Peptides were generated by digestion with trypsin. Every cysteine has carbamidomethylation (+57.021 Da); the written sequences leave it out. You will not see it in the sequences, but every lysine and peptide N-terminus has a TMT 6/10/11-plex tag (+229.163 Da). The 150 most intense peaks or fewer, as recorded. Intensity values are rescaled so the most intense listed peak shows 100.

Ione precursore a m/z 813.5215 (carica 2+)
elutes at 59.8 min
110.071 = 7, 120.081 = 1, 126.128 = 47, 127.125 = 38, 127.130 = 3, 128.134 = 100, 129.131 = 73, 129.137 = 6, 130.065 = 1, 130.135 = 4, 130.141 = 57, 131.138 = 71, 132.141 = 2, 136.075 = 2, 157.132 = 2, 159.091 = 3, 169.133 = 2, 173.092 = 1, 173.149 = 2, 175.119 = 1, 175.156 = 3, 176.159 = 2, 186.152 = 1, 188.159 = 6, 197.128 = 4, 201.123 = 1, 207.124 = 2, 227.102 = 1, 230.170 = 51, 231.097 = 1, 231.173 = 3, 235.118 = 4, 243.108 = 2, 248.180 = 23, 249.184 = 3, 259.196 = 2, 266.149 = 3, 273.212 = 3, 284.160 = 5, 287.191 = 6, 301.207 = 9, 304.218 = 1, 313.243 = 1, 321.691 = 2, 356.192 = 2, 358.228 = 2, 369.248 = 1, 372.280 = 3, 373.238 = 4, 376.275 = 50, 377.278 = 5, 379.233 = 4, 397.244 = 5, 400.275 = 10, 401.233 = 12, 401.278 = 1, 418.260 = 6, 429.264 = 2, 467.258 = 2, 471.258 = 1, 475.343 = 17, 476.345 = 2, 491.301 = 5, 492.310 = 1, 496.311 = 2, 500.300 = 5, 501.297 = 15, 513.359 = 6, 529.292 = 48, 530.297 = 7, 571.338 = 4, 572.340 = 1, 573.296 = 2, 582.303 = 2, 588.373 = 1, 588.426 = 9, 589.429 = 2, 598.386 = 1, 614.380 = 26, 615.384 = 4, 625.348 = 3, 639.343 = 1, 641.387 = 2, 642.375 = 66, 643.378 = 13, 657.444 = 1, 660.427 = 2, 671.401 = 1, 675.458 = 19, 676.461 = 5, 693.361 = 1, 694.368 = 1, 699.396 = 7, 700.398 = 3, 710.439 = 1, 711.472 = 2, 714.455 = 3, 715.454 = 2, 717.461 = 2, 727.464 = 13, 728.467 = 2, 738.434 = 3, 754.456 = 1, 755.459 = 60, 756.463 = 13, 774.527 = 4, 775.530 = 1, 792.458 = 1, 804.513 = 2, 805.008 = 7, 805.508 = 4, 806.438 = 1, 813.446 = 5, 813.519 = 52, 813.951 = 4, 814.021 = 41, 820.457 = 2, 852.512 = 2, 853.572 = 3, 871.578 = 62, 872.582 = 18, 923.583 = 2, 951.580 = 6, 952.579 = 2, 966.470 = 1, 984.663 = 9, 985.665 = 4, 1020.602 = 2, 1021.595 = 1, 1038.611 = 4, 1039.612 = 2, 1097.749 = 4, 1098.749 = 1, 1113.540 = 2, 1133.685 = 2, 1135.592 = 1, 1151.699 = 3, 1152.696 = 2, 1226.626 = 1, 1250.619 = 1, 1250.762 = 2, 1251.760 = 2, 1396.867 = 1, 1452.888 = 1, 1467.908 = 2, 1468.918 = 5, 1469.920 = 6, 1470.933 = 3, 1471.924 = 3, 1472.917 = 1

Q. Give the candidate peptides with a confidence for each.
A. {"GNQLLPVSLVK": "almost certain, 99%"}

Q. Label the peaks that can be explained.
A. reporter at 126.128 | reporter at 127.125 | reporter at 127.130 | reporter at 128.134 | reporter at 129.131 | reporter at 129.137 | reporter at 130.135 | reporter at 130.141 | reporter at 131.138 | reporter isotope at 132.141 | int(PV-CO) at 169.133 | int(PV) at 197.128 | int(SL) at 201.123 | tag ion at 230.170 | tag ion isotope at 231.173 | int(NQ) at 243.108 | a1 at 259.196 | int(PVS-H2O) at 266.149 | int(PVS) at 284.160 | b1 at 287.191 | int(NQL) at 356.192 | a2 at 373.238 | y1 at 376.275 | y1 isotope at 377.278 | int(LPVS) at 397.244 | b2 at 401.233 | y2 at 475.343 | y2 isotope at 476.345 | int(PVSLV) at 496.311 | a3 at 501.297 | b3 at 529.292 | b3 isotope at 530.297 | y3 at 588.426 | y3 isotope at 589.429 | a4 at 614.380 | a4 isotope at 615.384 | b4-NH3 at 625.348 | b4 at 642.375 | b4 isotope at 643.378 | y4-H2O at 657.444 | y4 at 675.458 | y4 isotope at 676.461 | a5 at 727.464 | a5 isotope at 728.467 | b5-NH3 at 738.434 | b5 at 755.459 | b5 isotope at 756.463 | y5 at 774.527 | y5 isotope at 775.530 | parent-H2O 2+ at 804.513 | parent-NH3 2+ at 805.008 | parent-NH3 2+ isotope at 805.508 | parent 2+ at 813.519 | parent 2+ isotope at 814.021 | b6 at 852.512 | y6-H2O at 853.572 | y6 at 871.578 | y6 isotope at 872.582 | a7 at 923.583 | b7 at 951.580 | b7 isotope at 952.579 | y7 at 984.663 | y7 isotope at 985.665 | b8-H2O at 1020.602 | b8 at 1038.611 | b8 isotope at 1039.612 | y8 at 1097.749 | y8 isotope at 1098.749 | b9-H2O at 1133.685 | b9 at 1151.699 | b9 isotope at 1152.696 | b10 at 1250.762 | b10 isotope at 1251.760

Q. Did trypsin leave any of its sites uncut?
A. No missed cleavages.

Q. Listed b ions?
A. b1, b2, b3, b4, b5, b6, b7, b8, b9 and b10.

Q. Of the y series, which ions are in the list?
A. y1, y2, y3, y4, y5, y6, y7 and y8.